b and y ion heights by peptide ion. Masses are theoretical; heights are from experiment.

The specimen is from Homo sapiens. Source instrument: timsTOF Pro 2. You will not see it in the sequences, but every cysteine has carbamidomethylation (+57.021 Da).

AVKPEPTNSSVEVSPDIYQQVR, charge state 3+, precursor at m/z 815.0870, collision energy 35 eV
461.24;5% = y7++
506.26;42% = b10++
509.77;75% = y8++
525.30;25% = b5+
530.30;26% = y4+
553.29;100% = y9++
555.79;57% = b11++
602.82;32% = y10++
620.31;38% = b12++
667.34;53% = y11++
669.85;33% = b13++
693.37;36% = y5+
713.36;57% = b14++
716.88;15% = y12++
723.40;29% = b7+
806.45;39% = y6+
837.45;39% = b8+
875.95;30% = b17++
921.48;6% = y7+
924.48;27% = b9+
1011.51;29% = b10+
1018.53;74% = y8+
1021.51;30% = b19++
1105.56;20% = y9+
1110.58;16% = b11+
1137.07;25% = y20++
1204.63;16% = y10+
1239.62;22% = b12+
1333.67;21% = y11+
1338.69;3% = b13+
1425.72;21% = b14+

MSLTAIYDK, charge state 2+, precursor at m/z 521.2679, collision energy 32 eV
219.08;30% = b2+
262.14;49% = y2+
425.20;36% = y3+
433.21;34% = b4+
538.29;100% = y4+
609.32;62% = y5+
710.37;43% = y6+
823.46;40% = y7+
910.49;78% = y8+

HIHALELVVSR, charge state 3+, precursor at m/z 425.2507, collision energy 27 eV
351.19;29% = b6++
361.22;48% = y3+
388.21;33% = b3+
407.73;38% = b7++
459.25;100% = b4+
460.29;95% = y4+
512.30;40% = y9++
572.33;19% = b5+
573.37;43% = y5+
701.37;38% = b6+
702.41;36% = y6+
814.46;16% = b7+
815.50;30% = y7+
886.54;21% = y8+

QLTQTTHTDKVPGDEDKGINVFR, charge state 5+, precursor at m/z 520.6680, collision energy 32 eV
322.19;28% = y2+
417.25;49% = y7++
421.26;63% = y3+
474.77;52% = y8++
535.30;100% = y4+
539.29;74% = y9++
625.31;56% = y11++
648.38;67% = y5+
673.84;56% = y12++
675.85;59% = b12++
705.40;60% = y6+
787.42;33% = y14++
833.50;33% = y7+
948.53;67% = y8+
1077.57;44% = y9+

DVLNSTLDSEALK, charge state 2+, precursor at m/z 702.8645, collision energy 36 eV
215.10;81% = b2+
328.19;67% = b3+
331.23;47% = y3+
442.23;58% = b4+
460.28;41% = y4+
529.26;77% = b5+
547.31;76% = y5+
662.34;31% = y6+
775.42;100% = y7+
876.47;52% = y8+
963.50;30% = y9+
1077.54;49% = y10+
1190.63;32% = y11+

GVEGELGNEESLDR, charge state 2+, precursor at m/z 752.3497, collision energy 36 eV
472.20;61% = b5+
490.26;98% = y4+
585.29;95% = b6+
619.30;97% = y5+
748.35;100% = y6+
919.41;58% = y8+
1218.56;73% = y11+

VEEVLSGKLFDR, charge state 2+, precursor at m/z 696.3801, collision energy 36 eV
358.16;41% = b3+
457.23;25% = b4+
570.31;8% = b5+
678.39;54% = y5+
714.37;25% = b7+
735.41;31% = y6+
822.45;100% = y7+
935.53;45% = y8+
1034.60;35% = y9+
1163.64;91% = y10+
1292.68;93% = y11+

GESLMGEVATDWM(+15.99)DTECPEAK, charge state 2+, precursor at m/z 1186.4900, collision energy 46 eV
387.19;100% = b4+
444.25;46% = y4+
518.23;57% = b5+
604.28;64% = y5+
704.29;52% = b7+
733.32;51% = y6+
803.36;58% = b8+
834.37;57% = y7+
874.40;43% = b9+
949.39;21% = y8+
975.45;60% = b10+
1090.47;34% = b11+
1096.43;62% = y9+
1276.55;41% = b12+
1397.53;33% = y11+
1569.62;26% = y13+

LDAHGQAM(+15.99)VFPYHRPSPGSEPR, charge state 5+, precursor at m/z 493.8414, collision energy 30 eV
272.17;100% = y2+
347.17;40% = b7++
401.21;22% = y3+
420.69;31% = b8++
437.21;22% = b4+
494.24;47% = b5+
545.27;25% = y5+
560.29;22% = y10++
622.29;10% = b6+
641.82;25% = y11++
642.32;42% = y6+
690.34;58% = y12++
693.33;17% = b7+
813.41;35% = y14++
826.41;37% = y8+
840.37;20% = b8+
939.44;24% = b9+

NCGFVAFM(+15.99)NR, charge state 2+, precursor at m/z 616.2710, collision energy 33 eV
275.08;49% = b2+
289.16;24% = y2+
332.10;18% = b3+
436.20;15% = y3+
479.17;30% = b4+
578.24;24% = b5+
583.27;41% = y4+
649.28;36% = b6+
654.30;82% = y5+
753.37;100% = y6+
900.44;28% = y7+
957.46;45% = y8+
1117.49;13% = y9+

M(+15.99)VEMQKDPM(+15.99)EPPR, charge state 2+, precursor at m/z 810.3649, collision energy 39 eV
369.22;100% = y3+
498.27;77% = y4+
507.19;98% = b4+
635.25;47% = b5+
742.36;61% = y6+
878.37;59% = b7+
985.48;16% = y8+

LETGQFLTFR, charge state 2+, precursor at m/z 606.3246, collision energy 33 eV
243.13;54% = b2+
322.19;38% = y2+
344.18;40% = b3+
401.20;34% = b4+
423.24;74% = y3+
529.26;37% = b5+
536.32;29% = y4+
676.33;42% = b6+
683.39;78% = y5+
811.45;36% = y6+
868.47;41% = y7+
969.52;100% = y8+
1098.56;24% = y9+

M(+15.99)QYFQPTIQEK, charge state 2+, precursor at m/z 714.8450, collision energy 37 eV
276.10;19% = b2+
404.21;42% = y3+
439.16;77% = b3+
517.30;32% = y4+
586.23;32% = b4+
618.35;26% = y5+
714.29;49% = b5+
715.40;100% = y6+
843.46;41% = y7+
990.53;40% = y8+
1153.53;20% = b9+
1153.59;22% = y9+